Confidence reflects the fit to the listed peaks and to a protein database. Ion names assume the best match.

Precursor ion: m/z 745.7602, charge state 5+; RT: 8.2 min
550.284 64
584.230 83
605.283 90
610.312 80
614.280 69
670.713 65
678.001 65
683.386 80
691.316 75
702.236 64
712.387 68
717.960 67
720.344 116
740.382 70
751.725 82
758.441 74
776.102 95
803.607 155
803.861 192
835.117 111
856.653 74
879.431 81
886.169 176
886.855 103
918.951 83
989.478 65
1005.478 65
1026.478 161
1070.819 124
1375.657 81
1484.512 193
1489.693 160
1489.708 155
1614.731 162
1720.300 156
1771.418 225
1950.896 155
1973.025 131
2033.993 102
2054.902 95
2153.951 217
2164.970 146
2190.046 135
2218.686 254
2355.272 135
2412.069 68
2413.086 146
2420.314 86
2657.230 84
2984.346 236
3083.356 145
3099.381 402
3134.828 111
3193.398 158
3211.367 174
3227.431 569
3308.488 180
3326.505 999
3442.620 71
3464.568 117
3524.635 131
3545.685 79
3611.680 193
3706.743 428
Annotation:
- y6, 712.387
- y17, 1950.896
- y18 2+, 1026.478
- y21, 2412.069
- y26, 2984.346
- y27, 3099.381
- y28, 3227.431
- y29, 3326.505
- y30 2+, 1720.300
- y32, 3611.680
- y29-H2O, 3308.488
- b31-NH3, 3464.568
- y21 M+1, 2413.086
Top hit: LATIVQDEESKVDMNTNSSSHPEKQEDEEPIPK
Assignment confidence: 0.90
Other contenders: none in contention
Modified residues: none
Chemical formula: C155H250N42O62S
Error: +6.0 ppm
Intensity explained: 36%
Cleavages seen: 10 of 32
Source protein: Regulatory protein SWI4 (SWI4, P25302)
Species: Saccharomyces cerevisiae

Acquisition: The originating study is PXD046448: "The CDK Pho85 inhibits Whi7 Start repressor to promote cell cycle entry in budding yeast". The sample was obtained from Saccharomyces cerevisiae. Recorded for this sample: genotype: wild type. Digested with trypsin.